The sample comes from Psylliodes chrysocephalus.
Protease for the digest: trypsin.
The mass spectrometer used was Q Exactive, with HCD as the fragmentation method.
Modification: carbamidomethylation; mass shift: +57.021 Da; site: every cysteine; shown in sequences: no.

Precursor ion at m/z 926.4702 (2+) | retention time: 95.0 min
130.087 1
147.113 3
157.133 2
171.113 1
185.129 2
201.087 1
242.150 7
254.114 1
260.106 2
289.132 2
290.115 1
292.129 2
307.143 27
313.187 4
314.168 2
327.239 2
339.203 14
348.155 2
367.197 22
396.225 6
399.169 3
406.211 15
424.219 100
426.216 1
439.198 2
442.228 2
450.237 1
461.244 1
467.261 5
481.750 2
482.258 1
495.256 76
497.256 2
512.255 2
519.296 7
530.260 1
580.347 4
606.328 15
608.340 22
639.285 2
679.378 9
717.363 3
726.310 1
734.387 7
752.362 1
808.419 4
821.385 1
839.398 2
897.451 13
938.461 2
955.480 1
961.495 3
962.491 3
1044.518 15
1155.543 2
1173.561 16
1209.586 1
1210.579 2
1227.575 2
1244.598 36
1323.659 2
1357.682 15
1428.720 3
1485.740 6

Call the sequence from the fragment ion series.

The uncharged mass of the precursor at m/z 926.4702 (2+) is 1850.926 Da.

y ladder, starting at 19.018 for water plus a proton, read from the C-terminus:
y1 147.113: +128.095 = K
y2 307.143: +160.030 = C(+57.02)
y3 406.211: +99.068 = V
y4 519.296: +113.085 = L/I
y5 606.328: +87.032 = S
y6 734.387: +128.059 = Q
y7 897.451: +163.064 = Y
y8 1044.518: +147.067 = F
y9 1173.561: +129.043 = E
y10 1244.598: +71.037 = A
y11 1357.682: +113.084 = L/I
y12 1428.720: +71.038 = A
y13 1485.740: +57.020 = G
Spacing between the final y ion and MH+: 366.19 = a stretch of undetermined residues

b series | from N-terminus | start H+ (1.007):
b 254.114: +253.107 = a stretch of undetermined residues
b 367.197: +113.083 = L/I
b 424.219: +57.022 = G
b 495.256: +71.037 = A
b 608.340: +113.084 = L/I
b 679.378: +71.038 = A
b 808.419: +129.041 = E
b 955.480: +147.061 = F

What the steps support is <gap 253.107>LGALAEFYQSLVCK; they leave the rest open. Read L as L or I.

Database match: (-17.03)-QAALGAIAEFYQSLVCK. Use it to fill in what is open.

Gap 253.107 -> (-17.03)-QAA (253.106)
Whole peptide: calculated 1850.924 Da, measured 1850.926.

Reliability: almost certain
Peak annotations: 130.087 y1-NH3; 147.113 y1; 157.133 internal AL-CO; 171.113 internal LG; 185.129 internal AL; 201.087 internal AE; 242.150 internal ALG; 254.114 b3; 260.106 internal VC; 289.132 y2-H2O; 290.115 y2-NH3; 292.129 internal YQ; 307.143 y2; 313.187 internal AALG; 314.168 internal IAE; 339.203 a4; 348.155 internal AEF; 367.197 b4; 396.225 a5; 406.211 y3; 424.219 b5; 439.198 internal FYQ; 467.261 a6; 495.256 b6; 519.296 y4; 580.347 a7; 606.328 y5; 608.340 b7; 679.378 b8; 717.363 y6-NH3; 734.387 y6; 808.419 b9; 897.451 y7; 938.461 b10-NH3; 955.480 b10; 1044.518 y8; 1155.543 y9-H2O; 1173.561 y9; 1227.575 y10-NH3; 1244.598 y10; 1357.682 y11; 1428.720 y12; 1485.740 y13